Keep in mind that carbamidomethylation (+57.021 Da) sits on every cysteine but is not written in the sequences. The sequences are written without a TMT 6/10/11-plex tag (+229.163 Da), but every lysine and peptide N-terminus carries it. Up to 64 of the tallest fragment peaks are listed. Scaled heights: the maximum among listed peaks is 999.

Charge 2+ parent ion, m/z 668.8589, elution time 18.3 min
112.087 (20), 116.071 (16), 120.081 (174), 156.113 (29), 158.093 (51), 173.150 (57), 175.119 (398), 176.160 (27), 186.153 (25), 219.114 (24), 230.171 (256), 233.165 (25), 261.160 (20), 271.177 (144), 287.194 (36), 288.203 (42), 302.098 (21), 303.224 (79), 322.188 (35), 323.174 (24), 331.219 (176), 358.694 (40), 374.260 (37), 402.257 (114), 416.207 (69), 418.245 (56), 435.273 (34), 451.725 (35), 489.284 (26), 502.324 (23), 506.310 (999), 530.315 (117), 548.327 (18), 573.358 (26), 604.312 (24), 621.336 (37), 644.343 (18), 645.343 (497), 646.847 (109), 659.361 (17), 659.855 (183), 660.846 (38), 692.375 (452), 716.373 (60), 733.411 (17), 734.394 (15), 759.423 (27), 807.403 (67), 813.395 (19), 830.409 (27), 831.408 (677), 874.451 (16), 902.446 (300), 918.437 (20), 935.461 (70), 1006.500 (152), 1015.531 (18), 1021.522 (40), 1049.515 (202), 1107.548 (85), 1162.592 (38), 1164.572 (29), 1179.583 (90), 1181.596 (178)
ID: TAQDADAFLR [confident]
Calculated monoisotopic mass: 1335.6986 Da
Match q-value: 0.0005
Source protein: Carboxypeptidase (CHLRE_17g746597v5, A0A2K3CS44)
Protein positions: 178-187
Taxon: Chlamydomonas reinhardtii
Residues whose order the peaks leave open: none
Identified fragments: 112.087 -> R-NH3 immonium, 120.081 -> F immonium, 158.093 -> y1-NH3, 175.119 -> y1, 219.114 -> internal AF, 230.171 -> cleaved tag, 233.165 -> internal FL-CO, 261.160 -> internal FL, 271.177 -> y2-NH3, 288.203 -> y2, 302.098 -> internal DAD, 303.224 -> a1, 331.219 -> b1, 374.260 -> a2, 402.257 -> b2, 418.245 -> y3-NH3, 435.273 -> y3, 489.284 -> y4-NH3, 502.324 -> a3, 506.310 -> y4, 530.315 -> b3, 604.312 -> y5-NH3, 621.336 -> y5, 645.343 -> b4, 659.855 -> prec-H2O²⁺, 692.375 -> y6, 716.373 -> b5, 807.403 -> y7, 813.395 -> b6-H2O, 831.408 -> b6, 874.451 -> a7, 902.446 -> b7, 918.437 -> y8-NH3, 935.461 -> y8, 1006.500 -> y9, 1021.522 -> a8, 1049.515 -> b8, 1162.592 -> b9

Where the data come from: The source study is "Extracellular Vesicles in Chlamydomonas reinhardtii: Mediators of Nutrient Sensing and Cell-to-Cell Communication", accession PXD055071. The origin of the sample is Chlamydomonas reinhardtii. Sample conditions: material: extracellular vesicles from culture medium. Peptides were generated by digestion with trypsin. Acquisition details: instrument Orbitrap Fusion, fragmentation HCD.